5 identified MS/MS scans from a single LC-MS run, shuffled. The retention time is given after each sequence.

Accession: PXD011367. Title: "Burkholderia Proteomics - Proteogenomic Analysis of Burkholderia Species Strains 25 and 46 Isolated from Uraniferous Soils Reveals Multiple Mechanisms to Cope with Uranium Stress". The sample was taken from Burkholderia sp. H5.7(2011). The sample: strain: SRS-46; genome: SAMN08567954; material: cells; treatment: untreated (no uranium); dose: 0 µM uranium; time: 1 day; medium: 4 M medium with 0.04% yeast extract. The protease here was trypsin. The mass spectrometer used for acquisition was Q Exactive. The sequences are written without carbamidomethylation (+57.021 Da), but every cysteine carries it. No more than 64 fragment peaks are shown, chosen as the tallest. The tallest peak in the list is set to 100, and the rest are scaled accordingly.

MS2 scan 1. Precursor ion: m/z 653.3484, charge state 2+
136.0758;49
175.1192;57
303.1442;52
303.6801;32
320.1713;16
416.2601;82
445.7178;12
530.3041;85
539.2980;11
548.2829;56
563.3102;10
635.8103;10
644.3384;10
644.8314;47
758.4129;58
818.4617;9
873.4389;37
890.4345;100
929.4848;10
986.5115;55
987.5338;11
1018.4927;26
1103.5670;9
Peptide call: YRLDLNDQLR
Probability correct: 0.99
Matched peaks:
136.0758;49 = immonium Y
175.1192;57 = y(1)
303.1442;52 = b(2)-NH3
303.6801;32 = n/a
320.1713;16 = b(2)
416.2601;82 = y(3)
445.7178;12 = b(7)++
530.3041;85 = n/a
539.2980;11 = n/a
548.2829;56 = b(4)
563.3102;10 = n/a
635.8103;10 = n/a
644.3384;10 = prec-H2O++
644.8314;47 = prec-NH3++
758.4129;58 = y(6)
818.4617;9 = n/a
873.4389;37 = y(7)
890.4345;100 = b(7)
929.4848;10 = n/a
986.5115;55 = n/a
987.5338;11 = n/a
1018.4927;26 = b(8)
1103.5670;9 = n/a
Elution time: 38.1 minutes

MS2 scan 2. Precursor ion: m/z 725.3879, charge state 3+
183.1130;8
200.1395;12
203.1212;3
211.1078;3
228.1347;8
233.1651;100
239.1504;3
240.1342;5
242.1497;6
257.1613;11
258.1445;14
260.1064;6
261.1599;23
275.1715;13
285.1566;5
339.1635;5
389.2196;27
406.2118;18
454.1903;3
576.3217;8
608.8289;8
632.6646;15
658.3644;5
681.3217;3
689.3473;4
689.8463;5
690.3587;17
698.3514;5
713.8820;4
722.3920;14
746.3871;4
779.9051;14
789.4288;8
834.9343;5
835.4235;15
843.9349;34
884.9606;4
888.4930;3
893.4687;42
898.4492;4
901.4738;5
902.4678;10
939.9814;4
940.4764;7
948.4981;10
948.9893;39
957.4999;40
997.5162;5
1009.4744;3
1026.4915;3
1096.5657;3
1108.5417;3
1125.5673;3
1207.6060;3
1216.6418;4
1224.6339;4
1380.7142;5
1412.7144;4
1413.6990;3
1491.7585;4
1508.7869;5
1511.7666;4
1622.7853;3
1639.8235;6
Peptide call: FIQVQDQVGRDVVNGLMQK
Probability correct: 0.99
Matched peaks:
183.1130;8 = n/a
200.1395;12 = internal QV-CO
203.1212;3 = n/a
211.1078;3 = n/a
228.1347;8 = internal QV
233.1651;100 = a(2)
239.1504;3 = n/a
240.1342;5 = n/a
242.1497;6 = internal IQ
257.1613;11 = y(2)-H2O
258.1445;14 = y(2)-NH3
260.1064;6 = internal MQ
261.1599;23 = b(2)
275.1715;13 = y(2)
285.1566;5 = internal QVG
339.1635;5 = n/a
389.2196;27 = b(3)
406.2118;18 = y(3)
454.1903;3 = n/a
576.3217;8 = y(5)
608.8289;8 = y(11)++
632.6646;15 = n/a
658.3644;5 = y(12)++
681.3217;3 = n/a
689.3473;4 = n/a
689.8463;5 = n/a
690.3587;17 = y(6)
698.3514;5 = n/a
713.8820;4 = y(13)-NH3++
722.3920;14 = y(13)++
746.3871;4 = n/a
779.9051;14 = y(14)++
789.4288;8 = y(7)
834.9343;5 = y(15)-H2O++
835.4235;15 = y(15)-NH3++
843.9349;34 = y(15)++
884.9606;4 = n/a
888.4930;3 = y(8)
893.4687;42 = y(16)++
898.4492;4 = n/a
901.4738;5 = n/a
902.4678;10 = n/a
939.9814;4 = n/a
940.4764;7 = n/a
948.4981;10 = y(17)-H2O++
948.9893;39 = y(17)-NH3++
957.4999;40 = y(17)++
997.5162;5 = b(9)-H2O
1009.4744;3 = n/a
1026.4915;3 = n/a
1096.5657;3 = n/a
1108.5417;3 = n/a
1125.5673;3 = n/a
1207.6060;3 = n/a
1216.6418;4 = y(11)
1224.6339;4 = n/a
1380.7142;5 = n/a
1412.7144;4 = n/a
1413.6990;3 = n/a
1491.7585;4 = n/a
1508.7869;5 = n/a
1511.7666;4 = n/a
1622.7853;3 = n/a
1639.8235;6 = n/a
Elution time: 44.1 minutes

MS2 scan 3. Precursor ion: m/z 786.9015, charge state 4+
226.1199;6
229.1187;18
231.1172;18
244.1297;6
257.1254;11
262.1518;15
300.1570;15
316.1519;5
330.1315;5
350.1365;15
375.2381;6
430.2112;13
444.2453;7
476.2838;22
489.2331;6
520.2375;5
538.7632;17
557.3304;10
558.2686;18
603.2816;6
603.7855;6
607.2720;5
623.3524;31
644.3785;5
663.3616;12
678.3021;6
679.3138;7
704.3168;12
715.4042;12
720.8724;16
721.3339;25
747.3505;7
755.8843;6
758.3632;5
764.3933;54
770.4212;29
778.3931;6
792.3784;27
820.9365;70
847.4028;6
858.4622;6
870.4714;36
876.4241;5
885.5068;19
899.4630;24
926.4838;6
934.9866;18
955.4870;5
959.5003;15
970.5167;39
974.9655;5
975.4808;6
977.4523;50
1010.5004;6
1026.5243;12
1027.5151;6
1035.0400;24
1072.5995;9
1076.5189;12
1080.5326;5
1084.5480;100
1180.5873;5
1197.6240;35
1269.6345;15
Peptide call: MVAQQYAGQVEAEVLSDKIGQEFFTISR
Probability correct: 0.99
Matched peaks:
226.1199;6 = n/a
229.1187;18 = internal VE
231.1172;18 = b(2)
244.1297;6 = internal DK
257.1254;11 = internal QQ
262.1518;15 = y(2)
300.1570;15 = internal VEA
316.1519;5 = internal LSD
330.1315;5 = internal EAE
350.1365;15 = n/a
375.2381;6 = y(3)
430.2112;13 = b(4)
444.2453;7 = internal LSDK
476.2838;22 = y(4)
489.2331;6 = n/a
520.2375;5 = n/a
538.7632;17 = n/a
557.3304;10 = n/a
558.2686;18 = b(5)
603.2816;6 = n/a
603.7855;6 = n/a
607.2720;5 = n/a
623.3524;31 = y(5)
644.3785;5 = n/a
663.3616;12 = y(11)++
678.3021;6 = n/a
679.3138;7 = n/a
704.3168;12 = b(6)-NH3
715.4042;12 = n/a
720.8724;16 = y(12)++
721.3339;25 = b(6)
747.3505;7 = n/a
755.8843;6 = y(13)-NH3++
758.3632;5 = n/a
764.3933;54 = y(13)++
770.4212;29 = y(6)
778.3931;6 = n/a
792.3784;27 = b(7)
820.9365;70 = y(14)++
847.4028;6 = n/a
858.4622;6 = n/a
870.4714;36 = y(15)++
876.4241;5 = n/a
885.5068;19 = n/a
899.4630;24 = y(7)
926.4838;6 = y(16)-NH3++
934.9866;18 = y(16)++
955.4870;5 = n/a
959.5003;15 = n/a
970.5167;39 = y(17)++
974.9655;5 = n/a
975.4808;6 = n/a
977.4523;50 = b(9)
1010.5004;6 = y(8)-NH3
1026.5243;12 = y(18)-NH3++
1027.5151;6 = y(8)
1035.0400;24 = y(18)++
1072.5995;9 = n/a
1076.5189;12 = b(10)
1080.5326;5 = n/a
1084.5480;100 = y(9)
1180.5873;5 = y(10)-NH3
1197.6240;35 = y(10)
1269.6345;15 = n/a
Elution time: 54.5 minutes

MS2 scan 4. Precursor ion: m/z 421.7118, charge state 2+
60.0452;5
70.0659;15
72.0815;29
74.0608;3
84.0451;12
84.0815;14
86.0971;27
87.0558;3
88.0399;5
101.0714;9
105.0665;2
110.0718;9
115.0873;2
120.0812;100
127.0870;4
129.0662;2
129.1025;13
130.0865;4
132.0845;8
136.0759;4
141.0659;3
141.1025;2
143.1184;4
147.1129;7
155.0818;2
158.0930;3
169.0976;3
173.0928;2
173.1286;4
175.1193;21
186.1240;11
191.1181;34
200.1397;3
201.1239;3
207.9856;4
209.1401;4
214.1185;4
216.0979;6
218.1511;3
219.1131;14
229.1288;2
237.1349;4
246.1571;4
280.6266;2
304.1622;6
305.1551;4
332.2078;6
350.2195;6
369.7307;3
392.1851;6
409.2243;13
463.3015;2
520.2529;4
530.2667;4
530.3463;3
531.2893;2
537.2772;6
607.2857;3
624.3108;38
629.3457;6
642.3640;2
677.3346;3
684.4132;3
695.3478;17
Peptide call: FASQYAR
Probability correct: 0.99
Matched peaks:
60.0452;5 = immonium S
70.0659;15 = n/a
72.0815;29 = n/a
74.0608;3 = n/a
84.0451;12 = immonium Q-NH3
84.0815;14 = n/a
86.0971;27 = n/a
87.0558;3 = n/a
88.0399;5 = n/a
101.0714;9 = immonium Q
105.0665;2 = n/a
110.0718;9 = n/a
115.0873;2 = n/a
120.0812;100 = immonium F
127.0870;4 = n/a
129.0662;2 = n/a
129.1025;13 = n/a
130.0865;4 = n/a
132.0845;8 = n/a
136.0759;4 = immonium Y
141.0659;3 = n/a
141.1025;2 = n/a
143.1184;4 = n/a
147.1129;7 = n/a
155.0818;2 = n/a
158.0930;3 = y(1)-NH3
169.0976;3 = n/a
173.0928;2 = n/a
173.1286;4 = n/a
175.1193;21 = y(1)
186.1240;11 = n/a
191.1181;34 = a(2)
200.1397;3 = n/a
201.1239;3 = n/a
207.9856;4 = n/a
209.1401;4 = n/a
214.1185;4 = n/a
216.0979;6 = internal SQ
218.1511;3 = n/a
219.1131;14 = b(2)
229.1288;2 = y(2)-NH3
237.1349;4 = n/a
246.1571;4 = y(2)
280.6266;2 = n/a
304.1622;6 = n/a
305.1551;4 = n/a
332.2078;6 = n/a
350.2195;6 = n/a
369.7307;3 = n/a
392.1851;6 = n/a
409.2243;13 = y(3)
463.3015;2 = n/a
520.2529;4 = y(4)-NH3
530.2667;4 = n/a
530.3463;3 = n/a
531.2893;2 = n/a
537.2772;6 = y(4)
607.2857;3 = y(5)-NH3
624.3108;38 = y(5)
629.3457;6 = n/a
642.3640;2 = n/a
677.3346;3 = y(6)-H2O
684.4132;3 = n/a
695.3478;17 = y(6)
Elution time: 22.0 minutes

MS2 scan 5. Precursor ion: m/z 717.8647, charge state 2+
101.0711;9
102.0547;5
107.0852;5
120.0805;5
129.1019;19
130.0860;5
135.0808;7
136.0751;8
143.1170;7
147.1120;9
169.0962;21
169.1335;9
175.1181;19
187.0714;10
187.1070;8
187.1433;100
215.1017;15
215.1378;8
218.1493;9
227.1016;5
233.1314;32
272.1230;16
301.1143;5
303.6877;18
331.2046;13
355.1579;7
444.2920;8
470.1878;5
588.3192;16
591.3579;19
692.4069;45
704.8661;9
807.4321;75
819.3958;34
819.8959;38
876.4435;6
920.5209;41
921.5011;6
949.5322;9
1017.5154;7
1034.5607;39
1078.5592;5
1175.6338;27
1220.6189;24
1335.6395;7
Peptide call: VDGENLDTFLGVR
Probability correct: 0.99
Matched peaks:
101.0711;9 = n/a
102.0547;5 = immonium E
107.0852;5 = n/a
120.0805;5 = immonium F
129.1019;19 = n/a
130.0860;5 = n/a
135.0808;7 = n/a
136.0751;8 = n/a
143.1170;7 = n/a
147.1120;9 = n/a
169.0962;21 = n/a
169.1335;9 = n/a
175.1181;19 = y(1)
187.0714;10 = internal GE
187.1070;8 = a(2)
187.1433;100 = n/a
215.1017;15 = b(2)
215.1378;8 = n/a
218.1493;9 = n/a
227.1016;5 = n/a
233.1314;32 = n/a
272.1230;16 = b(3)
301.1143;5 = internal GEN
303.6877;18 = n/a
331.2046;13 = y(3)
355.1579;7 = n/a
444.2920;8 = y(4)
470.1878;5 = n/a
588.3192;16 = n/a
591.3579;19 = y(5)
692.4069;45 = y(6)
704.8661;9 = n/a
807.4321;75 = y(7)
819.3958;34 = n/a
819.8959;38 = n/a
876.4435;6 = n/a
920.5209;41 = y(8)
921.5011;6 = n/a
949.5322;9 = n/a
1017.5154;7 = n/a
1034.5607;39 = y(9)
1078.5592;5 = n/a
1175.6338;27 = n/a
1220.6189;24 = y(11)
1335.6395;7 = y(12)
Elution time: 46.5 minutes